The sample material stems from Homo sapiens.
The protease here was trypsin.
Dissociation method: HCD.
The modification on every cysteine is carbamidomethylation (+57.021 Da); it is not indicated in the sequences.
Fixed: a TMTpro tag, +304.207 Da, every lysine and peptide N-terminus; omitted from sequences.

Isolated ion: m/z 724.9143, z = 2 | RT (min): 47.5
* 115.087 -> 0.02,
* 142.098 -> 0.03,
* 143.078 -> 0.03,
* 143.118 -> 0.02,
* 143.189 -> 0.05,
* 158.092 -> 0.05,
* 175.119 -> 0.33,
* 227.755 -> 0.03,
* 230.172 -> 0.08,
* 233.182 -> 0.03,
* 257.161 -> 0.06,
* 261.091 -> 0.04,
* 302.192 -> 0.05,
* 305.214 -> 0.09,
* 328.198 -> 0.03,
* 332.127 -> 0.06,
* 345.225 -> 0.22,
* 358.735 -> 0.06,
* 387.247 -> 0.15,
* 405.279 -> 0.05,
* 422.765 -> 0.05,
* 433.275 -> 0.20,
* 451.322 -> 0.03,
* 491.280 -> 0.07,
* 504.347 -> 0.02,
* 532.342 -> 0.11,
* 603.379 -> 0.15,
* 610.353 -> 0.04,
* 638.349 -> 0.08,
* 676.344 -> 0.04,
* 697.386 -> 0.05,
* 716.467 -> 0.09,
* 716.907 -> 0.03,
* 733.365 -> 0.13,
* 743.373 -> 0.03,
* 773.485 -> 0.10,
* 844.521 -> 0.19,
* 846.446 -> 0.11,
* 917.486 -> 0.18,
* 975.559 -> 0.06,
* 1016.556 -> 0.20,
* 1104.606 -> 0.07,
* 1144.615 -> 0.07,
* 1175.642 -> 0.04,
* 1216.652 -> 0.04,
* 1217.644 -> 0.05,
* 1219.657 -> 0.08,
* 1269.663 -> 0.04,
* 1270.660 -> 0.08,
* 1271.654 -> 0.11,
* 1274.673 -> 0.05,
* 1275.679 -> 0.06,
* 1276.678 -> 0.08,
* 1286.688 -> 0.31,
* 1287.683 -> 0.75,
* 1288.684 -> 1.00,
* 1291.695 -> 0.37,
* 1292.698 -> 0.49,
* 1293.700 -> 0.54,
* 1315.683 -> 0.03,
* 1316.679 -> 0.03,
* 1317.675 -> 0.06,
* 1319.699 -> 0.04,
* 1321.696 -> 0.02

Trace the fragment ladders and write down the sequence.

A neutral mass of 1447.814 Da follows from the precursor at m/z 724.9143 with charge 2+.

y ions: C-terminus first, starting mass water plus a proton (19.018):
y1 175.119: +156.101 = R
y3 345.225: +170.106 = perhaps A + V, or G + L/I (order unknown)
y? 676.344: +331.119 = a gap, not read here
y? 733.365: +57.021 = G
y? 846.446: +113.081 = L/I
y? 917.486: +71.040 = A
y? 1016.556: +99.070 = V
Last y -> MH+ (whole peptide): 432.27 = Q with the terminal +304.21

b series read N-terminus first; origin at a proton (1.007):
b1 433.275: +432.268 = Q with the terminal +304.21
b2 532.342: +99.067 = V
b3 603.379: +71.037 = A
b4 716.467: +113.088 = L/I
b5 773.485: +57.018 = G
b6 844.521: +71.036 = A
b7 975.559: +131.038 = M
b8 1104.606: +129.047 = E
b9 1175.642: +71.036 = A
Interval from the last b ion to the full peptide (MH+ less H2O): 255.17 = perhaps R + V (order unknown)

From b 1175.642, y 175.119 and the neutral mass: 99.07 = V

The matched sequence, QVALGAMEAVR, has a theoretical mass of 1447.814 Da. Caveat: nothing in these steps tells L from I.

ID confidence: 99%
Assigned peaks: y1 = 175.119, y3 = 345.225, b1 = 433.275, y10 = 1016.556, b6 = 844.521, y9 = 917.486, b3 = 603.379, y7 = 733.365, y8 = 846.446, b2 = 532.342, b5 = 773.485, tag ion = 305.214, b4 = 716.467, b8 = 1104.606, b7 = 975.559, y2-NH3 = 257.161, AME internal = 332.127, a1 = 405.279, y1-NH3 = 158.092, y6 = 676.344, b9 = 1175.642, y3-NH3 = 328.198, a2 = 504.347